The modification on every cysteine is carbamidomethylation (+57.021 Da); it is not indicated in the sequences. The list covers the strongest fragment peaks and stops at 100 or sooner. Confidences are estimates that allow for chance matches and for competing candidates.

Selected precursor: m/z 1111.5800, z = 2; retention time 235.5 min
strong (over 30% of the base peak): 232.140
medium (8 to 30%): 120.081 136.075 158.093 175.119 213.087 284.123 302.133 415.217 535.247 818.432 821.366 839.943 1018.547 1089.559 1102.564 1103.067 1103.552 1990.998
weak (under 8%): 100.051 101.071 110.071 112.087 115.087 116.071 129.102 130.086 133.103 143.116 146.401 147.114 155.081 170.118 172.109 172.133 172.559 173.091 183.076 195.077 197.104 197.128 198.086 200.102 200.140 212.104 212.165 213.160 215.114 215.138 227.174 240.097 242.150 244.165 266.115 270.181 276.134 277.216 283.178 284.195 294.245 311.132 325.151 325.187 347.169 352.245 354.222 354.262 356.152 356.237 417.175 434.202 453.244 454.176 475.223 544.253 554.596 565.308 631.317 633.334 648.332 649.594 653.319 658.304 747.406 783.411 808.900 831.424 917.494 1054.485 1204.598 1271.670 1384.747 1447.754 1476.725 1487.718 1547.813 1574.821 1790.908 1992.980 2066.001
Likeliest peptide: (ac)-TSALENYINRTVAVITSDGR [very strong, 99%]
Matched intensity: 68%
Cleavages seen: 15 of 19
Source protein: U6 snRNA-associated Sm-like protein LSm8 (LSM8, O95777)
Protein positions: 2-21
Neutral mass: 2221.145 Da
Order taken from the database: T1-A3, I8-R10
Fragment annotation: y2 232.14, prec-NH3 2+ 1103.07, b3 302.13, b18 1991.00, y1 175.12, y15 2+ 839.94, b3-H2O 284.12, prec-H2O 2+ 1102.56, b4 415.22, y1-NH3 158.09, imm(Y) 136.08, b2-H2O 213.09, y8 818.43, y5 535.25, b7 821.37, y10 1018.55, y6 648.33, y2-NH3 215.11, y12-NH3 1271.67, y9 917.49, y13-NH3 1384.75, b5 544.25, y14-NH3 1547.81, y15-NH3 2+ 831.42, a1 116.07, int VI 213.16, y16-NH3 1790.91, b14 1574.82, y3 347.17, int AVI 284.20, y4 434.20, b6 658.30, y6-NH3 631.32, b10 1204.60, int VAV 270.18, int IT-H2O 197.13, imm(R-NH3) 112.09, int IT 215.14, y7 747.41, y4-NH3 417.18, b11 2+ 653.32

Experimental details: Derived from Homo sapiens. Experimental condition: material: peripheral blood mononuclear cells; treatment: inflammatory stimulation; extract: nuclear proteins; method: Q Exactive LC-MS/MS. The protease used was trypsin. Fragmentation mode: HCD.